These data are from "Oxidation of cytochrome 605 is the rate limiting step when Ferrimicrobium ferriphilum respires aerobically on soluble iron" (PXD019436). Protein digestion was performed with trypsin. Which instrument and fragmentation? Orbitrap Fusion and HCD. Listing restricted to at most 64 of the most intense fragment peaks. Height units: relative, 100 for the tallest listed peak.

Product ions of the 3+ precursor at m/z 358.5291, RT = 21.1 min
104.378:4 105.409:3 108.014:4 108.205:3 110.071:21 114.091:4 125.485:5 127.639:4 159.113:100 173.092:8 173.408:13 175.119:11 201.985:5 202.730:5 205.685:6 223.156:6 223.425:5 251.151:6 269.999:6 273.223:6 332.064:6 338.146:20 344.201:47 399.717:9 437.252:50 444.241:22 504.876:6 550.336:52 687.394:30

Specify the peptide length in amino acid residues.
Residue count: 9.

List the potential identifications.
SVAEHIVYR (99%)

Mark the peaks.
159.113 -> a2; 550.336 -> y4; 437.252 -> y3; 344.201 -> y5^2+; 687.394 -> y5; 444.241 -> y7^2+; 110.071 -> H immonium; 338.146 -> int. AEH; 175.119 -> y1; 399.717 -> y6-H2O^2+; 251.151 -> int. HI; 223.156 -> int. HI-CO

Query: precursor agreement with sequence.
Theoretical m/z = 358.5295, thus error = -1.0 ppm.

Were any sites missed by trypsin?
It has none.

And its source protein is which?
Small ribosomal subunit protein uS7 (rpsG, A0A0D8FWS8), residues 37 to 45.

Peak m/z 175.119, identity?
The ion observed at m/z 175.119 is y1. It represents the last residue (R), charge 1+.